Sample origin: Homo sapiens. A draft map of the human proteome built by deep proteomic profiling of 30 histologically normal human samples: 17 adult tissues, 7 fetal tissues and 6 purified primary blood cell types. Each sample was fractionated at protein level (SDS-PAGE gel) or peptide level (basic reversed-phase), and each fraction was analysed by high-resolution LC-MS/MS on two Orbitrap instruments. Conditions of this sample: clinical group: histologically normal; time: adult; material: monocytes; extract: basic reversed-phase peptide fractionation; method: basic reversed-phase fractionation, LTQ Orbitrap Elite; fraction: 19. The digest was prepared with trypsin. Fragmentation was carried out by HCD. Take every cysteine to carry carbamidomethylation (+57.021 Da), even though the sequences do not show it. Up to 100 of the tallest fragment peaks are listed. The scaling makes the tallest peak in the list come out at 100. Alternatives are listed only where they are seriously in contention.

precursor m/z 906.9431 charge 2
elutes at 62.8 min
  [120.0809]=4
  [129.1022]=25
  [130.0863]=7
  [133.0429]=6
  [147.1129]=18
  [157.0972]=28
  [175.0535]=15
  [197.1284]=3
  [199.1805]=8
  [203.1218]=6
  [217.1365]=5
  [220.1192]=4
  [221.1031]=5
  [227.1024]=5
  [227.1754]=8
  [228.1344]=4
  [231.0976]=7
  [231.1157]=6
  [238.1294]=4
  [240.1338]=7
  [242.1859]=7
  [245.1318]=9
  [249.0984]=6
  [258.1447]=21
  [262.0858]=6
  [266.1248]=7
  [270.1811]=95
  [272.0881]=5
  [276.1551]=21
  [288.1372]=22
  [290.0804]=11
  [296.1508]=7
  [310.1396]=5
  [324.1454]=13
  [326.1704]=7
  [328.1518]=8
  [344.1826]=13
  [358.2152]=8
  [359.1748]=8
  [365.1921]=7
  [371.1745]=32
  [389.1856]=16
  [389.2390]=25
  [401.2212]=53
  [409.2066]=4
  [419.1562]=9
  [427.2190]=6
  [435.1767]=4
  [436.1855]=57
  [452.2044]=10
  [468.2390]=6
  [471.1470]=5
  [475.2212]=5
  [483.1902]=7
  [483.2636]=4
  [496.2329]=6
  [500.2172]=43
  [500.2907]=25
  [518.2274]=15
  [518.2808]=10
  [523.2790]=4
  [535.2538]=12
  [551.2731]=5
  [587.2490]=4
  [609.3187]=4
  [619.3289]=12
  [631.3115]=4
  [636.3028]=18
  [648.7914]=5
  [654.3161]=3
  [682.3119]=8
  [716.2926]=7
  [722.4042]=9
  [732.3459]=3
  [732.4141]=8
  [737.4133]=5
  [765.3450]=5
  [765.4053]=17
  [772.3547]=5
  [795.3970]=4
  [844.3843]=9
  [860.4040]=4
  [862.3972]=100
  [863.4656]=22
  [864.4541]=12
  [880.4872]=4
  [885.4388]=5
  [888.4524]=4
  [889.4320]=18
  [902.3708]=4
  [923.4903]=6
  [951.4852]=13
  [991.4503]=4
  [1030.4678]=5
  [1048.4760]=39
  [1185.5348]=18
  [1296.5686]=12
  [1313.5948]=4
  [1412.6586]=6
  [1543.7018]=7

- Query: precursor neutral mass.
  The value is 1811.872 Da, the product of (m/z − 1.00728) and 2.

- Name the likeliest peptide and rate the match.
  {"(+43.01)-LIMVQHWPETVCEK": "high"}

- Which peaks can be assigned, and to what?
  - 862.3972: y7+
- 270.1811: b2+
- 436.1855: y3+
- 401.2212: b3+
- 1048.4760: y8+
- 157.0972: b1+
- 129.1022: a1+
- 500.2907: b4+
- 258.1447: y2-H2O+
- 276.1551: y2+
- 1185.5348: y9+
- 636.3028: y5+
- 147.1129: y1+
- 765.4053: b6+
- 518.2274: y4-NH3+
- 324.1454: int. HW
- 951.4852: b7+
- 535.2538: y4+
- 1296.5686: y10-NH3+
- 290.0804: int. CE
- 452.2044: int. QHW
- 245.1318: int. IM
- 844.3843: y7-H2O+
- 419.1562: y3-NH3+
- 328.1518: int. PET
- 359.1748: int. MVQ
- 296.1508: int. HW-CO
- 242.1859: a2+
- 130.0863: y1-NH3+
- 716.2926: int. PETVCE
- 266.1248: int. QH
- 231.0976: int. ET
- 1543.7018: y12+
- 365.1921: int. VQH
- 231.1157: int. MV
- 1412.6586: y11+
- 262.0858: int. CE-CO
- 427.2190: int. PETV
- 133.0429: immonium C(cam)
- 203.1218: int. MV-CO
- 496.2329: int. MVQH
- 923.4903: a7+
- 1030.4678: y8-H2O+
- 737.4133: a6+
- 310.1396: int. PET-H2O
- 217.1365: int. IM-CO
- 551.2731: int. VQHW
- 765.3450: y6+
- 772.3547: y12++
- 227.1024: int. PE
- 648.7914: y10-NH3++
- 1313.5948: y10+
- 587.2490: int. PETVC
- 238.1294: int. QH-CO
- 228.1344: int. VQ

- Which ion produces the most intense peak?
  m/z 862.3972 is labelled y7+, which refers to the last 7 residues (PETVCEK), charge 1+.

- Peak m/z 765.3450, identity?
  m/z 765.3450 is labelled y6+, which refers to the last 6 residues (ETVCEK), charge 1+.

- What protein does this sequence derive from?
  Ribonuclease T2 (RNASET2, O00584), residues 37 to 50.

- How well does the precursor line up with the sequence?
  The calculated m/z comes out at 906.9422, for an error of +1.0 ppm.